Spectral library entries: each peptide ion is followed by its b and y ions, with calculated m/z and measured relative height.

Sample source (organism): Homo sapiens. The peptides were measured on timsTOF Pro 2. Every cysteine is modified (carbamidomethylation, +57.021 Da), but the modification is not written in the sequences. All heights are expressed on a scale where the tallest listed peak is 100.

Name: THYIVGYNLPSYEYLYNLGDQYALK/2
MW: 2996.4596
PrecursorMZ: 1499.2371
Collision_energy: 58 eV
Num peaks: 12
260.197 60 y2
494.297 81 y4
614.330 98 b5
622.356 54 y5
671.351 79 b6
737.383 27 y6
794.404 63 y7
834.414 51 b7
948.457 100 b8
1021.531 44 y9
1061.542 86 b9
1184.595 63 y10

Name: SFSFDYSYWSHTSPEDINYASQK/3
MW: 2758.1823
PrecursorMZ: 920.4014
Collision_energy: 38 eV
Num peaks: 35
235.108 23 b2
322.140 65 b3
362.203 37 y3
433.241 36 y4
469.208 34 b4
582.780 36 y10 2+
584.235 38 b5
596.304 27 y5
626.296 72 y11 2+
704.286 4 b11 2+
710.347 52 y6
745.350 55 y13 2+
747.298 33 b6
798.326 33 b13 2+
823.431 15 y7
834.330 34 b7
881.905 55 y15 2+
911.373 23 b15 2+
938.458 34 y8
963.437 31 y16 2+
968.887 39 b16 2+
997.394 31 b8
1006.953 100 y17 2+
1025.429 44 b17 2+
1067.500 29 y9
1088.484 17 y18 2+
1145.998 41 y19 2+
1164.553 26 y10
1183.473 17 b9
1199.500 15 b20 2+
1219.532 51 y20 2+
1251.585 26 y11
1263.048 49 y21 2+
1352.633 6 y12
1576.724 12 y14

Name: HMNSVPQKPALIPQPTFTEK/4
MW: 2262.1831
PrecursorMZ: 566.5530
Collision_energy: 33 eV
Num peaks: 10
269.107 90 b2
383.150 59 b3
470.182 49 b4
524.271 74 y4
569.250 100 b5
722.372 51 y6
794.361 24 b7
850.430 78 y7
870.467 52 b16 2+
922.456 75 b8

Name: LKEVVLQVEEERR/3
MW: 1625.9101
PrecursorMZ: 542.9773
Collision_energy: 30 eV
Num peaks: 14
242.186 34 b2
331.220 19 y2
470.297 14 b4
473.241 24 y7 2+
529.783 23 y8 2+
569.366 14 b5
579.317 35 y9 2+
589.305 26 y4
628.852 48 y10 2+
693.373 100 y11 2+
757.420 33 y12 2+
817.416 8 y6
909.577 15 b8
945.475 14 y7

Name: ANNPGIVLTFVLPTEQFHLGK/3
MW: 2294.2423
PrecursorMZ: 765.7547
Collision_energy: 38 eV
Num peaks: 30
300.130 39 b3
454.204 27 b5
454.277 32 y4
480.251 44 y8 2+
528.777 93 y9 2+
567.289 36 b6
585.319 79 y10 2+
601.346 20 y5
666.357 36 b7
708.388 25 y12 2+
729.404 24 y6
758.912 36 y13 2+
779.441 54 b8
815.454 48 y14 2+
858.447 38 y7
864.988 80 y15 2+
880.489 35 b9
921.530 26 y16 2+
950.041 47 y17 2+
959.495 38 y8
998.567 31 y18 2+
1027.557 15 b10
1055.588 26 y19 2+
1056.547 100 y9
1126.625 19 b11
1169.631 24 y10
1239.710 29 b12
1268.700 33 y11
1415.768 25 y12
1516.816 20 y13

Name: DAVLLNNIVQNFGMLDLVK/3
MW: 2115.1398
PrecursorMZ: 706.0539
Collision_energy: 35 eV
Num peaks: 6
399.224 9 b4
587.376 100 y5
718.417 83 y6
740.394 38 b7
775.438 76 y7
1263.677 62 y11